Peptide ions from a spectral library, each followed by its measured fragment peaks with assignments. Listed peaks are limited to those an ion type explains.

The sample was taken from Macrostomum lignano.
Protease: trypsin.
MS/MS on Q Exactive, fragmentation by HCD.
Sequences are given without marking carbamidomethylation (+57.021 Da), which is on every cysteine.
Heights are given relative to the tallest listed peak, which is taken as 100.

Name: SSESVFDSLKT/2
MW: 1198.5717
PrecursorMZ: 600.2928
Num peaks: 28
102.056 100 y1-H2O
120.066 6 y1
120.081 99 imm. F
147.077 88 a2
157.061 54 b2-H2O
175.072 68 b2
230.149 11 y2-H2O
248.161 63 y2
286.104 53 b3-H2O
304.113 16 b3
332.124 28 internal FDS-H2O
343.234 8 y3-H2O
350.135 43 internal FDS
361.244 12 y3
362.168 7 internal VFD
373.135 31 b4-H2O
391.146 11 b4
448.277 22 y4
449.204 9 internal SVFD
463.218 6 internal ESVF
472.201 7 b5-H2O
545.293 6 y5-H2O
563.305 20 y5
692.360 6 y6-H2O
710.373 34 y6
809.437 13 y7
896.473 22 y8
1025.509 10 y9
Estimated confidence: confident

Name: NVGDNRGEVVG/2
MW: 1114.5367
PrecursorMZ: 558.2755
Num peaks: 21
102.055 2 imm. E
112.088 1 imm. R-NH3
171.149 3 internal VV-CO
175.108 15 y2
186.124 100 a2
197.092 3 b2-NH3
199.144 3 internal VV
214.119 17 b2
413.179 2 b8-NH3++
443.199 2 internal GDNR
457.214 4 internal NRGE
730.385 17 y7
814.378 4 a8
825.348 4 b8-NH3
827.404 6 y8-H2O
842.376 24 b8
845.408 2 y8
902.434 40 y9
913.451 6 a9
924.415 4 b9-NH3
941.445 14 b9
Estimated confidence: confident

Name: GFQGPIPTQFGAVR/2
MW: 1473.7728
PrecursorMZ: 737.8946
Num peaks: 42
101.072 30 imm. Q
120.081 41 imm. F
127.087 7 internal GP-CO
129.066 2 internal GA
155.082 14 internal GP
158.092 3 y1-NH3
171.113 6 internal AV
175.119 11 y1
177.103 36 a2
183.149 22 internal PI-CO
186.087 7 internal QG
199.108 5 internal PT
205.098 14 b2
211.145 6 internal PI
228.134 3 internal GAV
268.166 4 internal GPI
274.188 2 y2
276.134 3 internal FQ
283.141 4 internal QGP
309.156 4 internal PTQ-H2O
315.145 3 b3-H2O
316.129 2 b3-NH3
327.166 5 internal PTQ
333.156 6 b3
345.224 3 y3
373.149 2 b4-NH3
390.177 6 b4
402.246 7 y4
438.241 15 y8++
549.314 7 y5
600.312 3 b6
602.293 2 internal PTQFGA
626.844 7 y12-H2O++
677.375 7 y6
778.420 6 y7
857.459 3 y8-H2O
858.453 5 y8-NH3
875.474 100 y8
988.553 4 y9
1085.611 29 y10
1142.633 36 y11
1253.659 4 y12-NH3
Estimated confidence: confident

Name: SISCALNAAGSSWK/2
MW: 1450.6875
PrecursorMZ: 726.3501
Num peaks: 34
129.102 15 y1-H2O
130.086 4 y1-NH3
133.043 6 imm. C(cam)
147.113 6 y1
159.092 10 imm. W
173.129 100 a2
185.128 2 internal AL
200.103 2 internal AAG
201.124 29 b2
204.080 4 internal CA-CO
220.075 4 internal SC-CO
228.134 3 internal LN
232.075 4 internal CA
248.070 14 internal SC
270.145 3 b3-H2O
274.118 2 internal SW
288.155 5 b3
299.171 2 internal ALN
316.165 2 y2-NH3
319.107 14 internal SCA
333.192 8 y2
345.158 3 internal CAL
420.225 7 y3
432.191 3 internal ISCA
501.211 2 b5-H2O
507.257 6 y4
519.222 2 b5
564.278 17 y5
635.315 14 y6
706.353 12 y7
820.396 18 y8
933.481 15 y9
1004.519 13 y10
1164.543 3 y11
Estimated confidence: confident

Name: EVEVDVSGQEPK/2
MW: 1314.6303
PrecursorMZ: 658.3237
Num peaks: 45
101.071 5 imm. Q
102.055 35 a1
129.102 18 y1-H2O
130.086 4 y1-NH3
145.061 2 internal SG
147.113 8 y1
169.098 2 internal VS-H2O
186.087 3 internal GQ
187.108 9 internal VS
201.124 100 a2
211.108 47 b2-H2O
215.103 6 internal VD
226.155 9 y2-H2O
229.118 40 b2
240.098 3 internal QE-H2O
244.166 51 y2
258.109 4 internal QE
273.120 8 internal SGQ
302.135 2 internal DVS
315.129 3 internal GQE
326.134 14 internal EVD-H2O
340.150 30 b3-H2O
344.145 11 internal EVD
355.198 17 y3-H2O
358.161 20 b3
373.209 6 y3
402.162 8 internal SGQE
421.209 2 y8-H2O++
439.218 6 b4-H2O
443.212 3 internal VEVD
484.239 2 y4-NH3
501.265 2 y4
554.246 5 b5-H2O
558.289 18 y5
572.254 2 b5
627.311 2 y6-H2O
628.296 2 y6-NH3
645.321 47 y6
744.389 23 y7
841.407 2 y8-H2O
842.391 3 y8-NH3
859.417 44 y8
958.484 20 y9
1069.515 3 y10-H2O
1087.527 18 y10
Estimated confidence: confident

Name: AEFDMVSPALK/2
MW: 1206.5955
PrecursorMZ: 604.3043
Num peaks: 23
102.056 18 imm. E
104.053 6 imm. M
120.081 77 imm. F
129.103 100 y1-H2O
130.087 15 y1-NH3
147.113 14 y1
173.092 53 a2
201.087 38 b2
242.186 4 y2-H2O
256.129 15 internal SPA
260.197 19 y2
282.181 8 internal PAL
331.233 6 y3
346.143 3 internal DMV
348.155 3 b3
355.196 4 internal VSPA
369.212 7 internal SPAL
428.287 35 y4
515.319 25 y5
614.387 11 y6
745.427 12 y7
860.451 11 y8
1007.519 10 y9
Estimated confidence: confident